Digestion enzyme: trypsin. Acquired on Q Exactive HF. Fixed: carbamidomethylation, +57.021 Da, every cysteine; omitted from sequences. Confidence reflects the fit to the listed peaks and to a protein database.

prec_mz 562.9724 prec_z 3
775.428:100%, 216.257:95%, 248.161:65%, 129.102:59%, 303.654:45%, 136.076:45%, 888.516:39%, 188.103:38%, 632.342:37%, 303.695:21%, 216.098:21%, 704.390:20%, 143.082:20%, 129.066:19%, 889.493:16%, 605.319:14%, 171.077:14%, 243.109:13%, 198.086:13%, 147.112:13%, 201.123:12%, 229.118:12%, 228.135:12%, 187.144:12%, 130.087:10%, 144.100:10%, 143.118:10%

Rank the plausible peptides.
NTLDLNQIAVNKDTK, probability 99%

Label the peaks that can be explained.
129.102 is y1-H2O | 130.087 is y1-NH3 | 147.112 is y1 | 188.103 is a2 | 198.086 is b2-H2O | 201.123 is internal LD-CO | 216.098 is b2 | 228.135 is internal LN | 229.118 is internal LD | 243.109 is internal NQ | 248.161 is y2 | 605.319 is y5 | 704.390 is y6 | 775.428 is y7 | 888.516 is y8